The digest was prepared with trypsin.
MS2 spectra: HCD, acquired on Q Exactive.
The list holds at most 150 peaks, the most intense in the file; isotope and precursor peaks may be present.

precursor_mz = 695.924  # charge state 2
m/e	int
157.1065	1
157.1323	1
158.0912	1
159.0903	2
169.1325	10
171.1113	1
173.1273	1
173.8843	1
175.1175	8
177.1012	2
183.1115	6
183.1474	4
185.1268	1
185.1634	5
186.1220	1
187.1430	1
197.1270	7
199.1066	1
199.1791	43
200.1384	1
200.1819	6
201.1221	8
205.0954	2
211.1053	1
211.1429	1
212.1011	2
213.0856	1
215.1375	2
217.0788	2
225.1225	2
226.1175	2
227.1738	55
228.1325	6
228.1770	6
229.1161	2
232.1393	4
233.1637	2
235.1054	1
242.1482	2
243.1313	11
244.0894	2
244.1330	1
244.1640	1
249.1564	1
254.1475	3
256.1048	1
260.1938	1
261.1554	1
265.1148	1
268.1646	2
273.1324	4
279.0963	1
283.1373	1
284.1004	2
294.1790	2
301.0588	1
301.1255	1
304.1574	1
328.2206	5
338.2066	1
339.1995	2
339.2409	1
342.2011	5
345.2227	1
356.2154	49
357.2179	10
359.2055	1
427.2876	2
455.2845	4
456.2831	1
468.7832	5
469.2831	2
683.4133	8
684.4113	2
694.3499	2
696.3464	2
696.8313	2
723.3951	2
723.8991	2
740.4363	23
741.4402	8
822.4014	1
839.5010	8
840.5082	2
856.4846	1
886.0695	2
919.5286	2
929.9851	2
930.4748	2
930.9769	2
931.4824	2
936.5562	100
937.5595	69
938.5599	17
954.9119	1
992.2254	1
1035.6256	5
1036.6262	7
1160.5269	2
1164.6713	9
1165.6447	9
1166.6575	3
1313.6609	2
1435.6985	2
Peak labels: y9 at 936.5562 | y9 iso1 at 937.5595 | b2 at 227.1738 | b3 at 356.2154 | a2 at 199.1791 | y7 at 740.4363 | y9 iso2 at 938.5599 | int. LE at 243.1313 | b3 iso1 at 357.2179 | int. VP-CO at 169.1325 | y11 at 1164.6713 | y8 at 839.5010 | int. EV-CO at 201.1221 | y1 at 175.1175 | y7 iso1 at 741.4402 | y6 at 683.4133 | int. VP at 197.1270 | y10 iso1 at 1036.6262 | b2 iso1 at 228.1770 | a2 iso1 at 200.1819 | y10 at 1035.6256 | y9²⁺ at 468.7832 | a3 at 328.2206 | int. LEV at 342.2011 | y2 at 232.1393 | b4 at 455.2845 | int. PVG at 254.1475 | y9-NH3 at 919.5286 | int. EV at 229.1161 | y9²⁺ iso1 at 469.2831 | y8 iso1 at 840.5082 | a4 at 427.2876 | int. LE-CO at 215.1375 | int. QL at 242.1482 | y6 iso1 at 684.4113 | int. PQ at 226.1175 | int. LE-H2O at 225.1225 | int. PQL at 339.1995 | int. EV-H2O at 211.1053 | y3 at 345.2227 | int. LE iso1 at 244.1330 | b3-H2O at 338.2066 | int. GPQ at 283.1373 | int. LG at 171.1113 | y1-H2O at 157.1065 | y1-NH3 at 158.0912
Proposed peptide: ILEVPVGPQLLGR
Match confidence: 99%
Mods: none
Elemental formula: C64H111N17O17
Calculated mass: 1389.8344 Da
Intensity explained: 82%
Cleavages seen: 9 of 12
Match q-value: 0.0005
Stretches of unproven order: P8-L10